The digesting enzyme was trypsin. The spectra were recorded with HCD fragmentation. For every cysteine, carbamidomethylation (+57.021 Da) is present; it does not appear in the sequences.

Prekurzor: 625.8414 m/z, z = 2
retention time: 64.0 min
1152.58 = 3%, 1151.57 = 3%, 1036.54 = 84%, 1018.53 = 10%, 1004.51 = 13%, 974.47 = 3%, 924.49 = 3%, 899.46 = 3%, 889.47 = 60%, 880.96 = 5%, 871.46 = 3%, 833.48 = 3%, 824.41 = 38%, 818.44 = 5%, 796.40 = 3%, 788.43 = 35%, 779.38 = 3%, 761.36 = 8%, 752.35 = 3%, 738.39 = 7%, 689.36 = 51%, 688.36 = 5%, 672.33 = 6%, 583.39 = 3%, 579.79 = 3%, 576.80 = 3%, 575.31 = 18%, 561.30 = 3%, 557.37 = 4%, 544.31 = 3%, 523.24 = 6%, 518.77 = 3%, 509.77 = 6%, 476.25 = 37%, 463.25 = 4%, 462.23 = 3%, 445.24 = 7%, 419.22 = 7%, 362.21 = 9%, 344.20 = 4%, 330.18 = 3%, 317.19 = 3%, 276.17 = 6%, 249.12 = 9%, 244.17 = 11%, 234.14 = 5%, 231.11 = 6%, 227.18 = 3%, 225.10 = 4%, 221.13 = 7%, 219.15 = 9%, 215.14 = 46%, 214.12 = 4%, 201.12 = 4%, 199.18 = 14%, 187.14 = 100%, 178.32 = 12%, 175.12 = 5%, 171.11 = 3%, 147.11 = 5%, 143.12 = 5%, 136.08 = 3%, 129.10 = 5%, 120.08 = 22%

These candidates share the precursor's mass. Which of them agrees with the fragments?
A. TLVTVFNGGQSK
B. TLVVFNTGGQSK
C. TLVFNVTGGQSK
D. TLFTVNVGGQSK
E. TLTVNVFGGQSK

The answer is D.

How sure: 0.99
Fragment assignments: immonium F at 120.08, y1-H2O at 129.10, y1 at 147.11, a2 at 187.14, TV internal at 201.12, VN internal at 214.12, b2 at 215.14, FT-CO internal at 221.13, FT-H2O internal at 231.11, y2 at 234.14, FT internal at 249.12, b3-H2O at 344.20, b3 at 362.21, y4 at 419.22, y9^2 at 445.24, FTVN internal at 462.23, b4 at 463.25, y5 at 476.25, y10-H2O^2 at 509.77, y10^2 at 518.77, b5-H2O at 544.31, y6 at 575.31, y7-NH3 at 672.33, y7 at 689.36, y8 at 788.43, b9-H2O at 871.46, b9 at 889.47, y10-H2O at 1018.53, y10 at 1036.54